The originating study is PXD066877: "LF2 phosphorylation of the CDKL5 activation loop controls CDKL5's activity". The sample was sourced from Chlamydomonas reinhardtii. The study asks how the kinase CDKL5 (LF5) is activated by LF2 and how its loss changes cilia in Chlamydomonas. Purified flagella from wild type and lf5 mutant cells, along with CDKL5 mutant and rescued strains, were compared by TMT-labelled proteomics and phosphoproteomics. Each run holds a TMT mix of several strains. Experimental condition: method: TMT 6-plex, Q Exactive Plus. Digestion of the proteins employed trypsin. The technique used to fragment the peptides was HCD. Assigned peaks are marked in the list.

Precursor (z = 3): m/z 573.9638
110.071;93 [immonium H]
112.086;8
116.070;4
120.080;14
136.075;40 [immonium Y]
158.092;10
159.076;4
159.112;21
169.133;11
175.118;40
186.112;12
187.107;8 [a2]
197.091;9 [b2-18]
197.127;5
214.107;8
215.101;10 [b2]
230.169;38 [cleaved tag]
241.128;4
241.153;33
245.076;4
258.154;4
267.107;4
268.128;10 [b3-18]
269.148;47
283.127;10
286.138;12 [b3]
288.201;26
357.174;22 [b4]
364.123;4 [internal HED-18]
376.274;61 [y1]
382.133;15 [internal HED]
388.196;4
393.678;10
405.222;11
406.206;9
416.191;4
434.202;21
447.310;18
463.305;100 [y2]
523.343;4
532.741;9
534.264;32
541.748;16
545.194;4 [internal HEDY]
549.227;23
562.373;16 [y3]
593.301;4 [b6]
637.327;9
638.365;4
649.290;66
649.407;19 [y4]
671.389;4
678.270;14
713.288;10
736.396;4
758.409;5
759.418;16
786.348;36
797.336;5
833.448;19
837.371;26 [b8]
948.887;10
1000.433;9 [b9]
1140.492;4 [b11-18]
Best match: (+42.01)-ATAAVHEDYASVSK(+229.16)
Probability: 99%
Molecular formula: C72[13C]4H119N18[15N]O26
Precursor mass error: +1.0 ppm
Protein match: NAD-dependent epimerase/dehydratase domain-containing protein (CHLRE_01g019250v5, A8HPS2)
Residues: 2-15
Protein's organism: Chlamydomonas reinhardtii
Residues whose order the peaks leave open: A1-T2, V5-H6, E7-D8